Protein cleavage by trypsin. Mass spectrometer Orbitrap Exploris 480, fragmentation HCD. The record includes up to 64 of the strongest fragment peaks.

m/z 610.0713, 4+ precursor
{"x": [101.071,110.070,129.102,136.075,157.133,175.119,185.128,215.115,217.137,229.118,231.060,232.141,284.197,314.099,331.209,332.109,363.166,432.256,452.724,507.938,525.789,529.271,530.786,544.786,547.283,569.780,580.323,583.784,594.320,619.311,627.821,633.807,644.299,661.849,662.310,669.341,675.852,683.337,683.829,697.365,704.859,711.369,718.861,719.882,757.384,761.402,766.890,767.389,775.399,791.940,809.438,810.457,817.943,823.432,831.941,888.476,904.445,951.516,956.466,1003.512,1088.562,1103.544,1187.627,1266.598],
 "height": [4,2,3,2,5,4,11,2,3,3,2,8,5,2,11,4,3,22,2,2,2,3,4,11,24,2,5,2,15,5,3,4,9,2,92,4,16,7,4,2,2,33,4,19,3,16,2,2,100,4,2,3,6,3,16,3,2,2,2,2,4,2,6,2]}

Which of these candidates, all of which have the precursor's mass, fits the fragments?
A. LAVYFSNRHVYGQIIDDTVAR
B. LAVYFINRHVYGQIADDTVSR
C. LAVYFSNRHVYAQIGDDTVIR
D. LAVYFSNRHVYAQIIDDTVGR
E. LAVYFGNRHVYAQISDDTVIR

Answer: D
Series b and y, matched ions: 10 for A, 6 for B, 13 for C, 18 for D and 5 for E.

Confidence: 98%
Marked peaks: 101.071 = imm. Q, 110.070 = imm. H, 136.075 = imm. Y, 157.133 = a2, 175.119 = y1, 185.128 = b2, 215.115 = y2-NH3, 229.118 = int(ID), 231.060 = int(DD), 232.141 = y2, 284.197 = b3, 314.099 = int(DDT-H2O), 331.209 = y3, 332.109 = int(DDT), 363.166 = int(YAQ), 432.256 = y4, 529.271 = y5-H2O, 544.786 = b9 2+, 547.283 = y5, 644.299 = y6-H2O, 662.310 = y6, 669.341 = b17 3+, 675.852 = b11 2+, 711.369 = b12 2+, 757.384 = y7-H2O, 766.890 = b13-NH3 2+, 767.389 = b13-NH3 2+ isotope, 775.399 = y7, 823.432 = b14-NH3 2+, 831.941 = b14 2+, 888.476 = y8, 1003.512 = b17 2+, 1088.562 = b9, 1187.627 = b10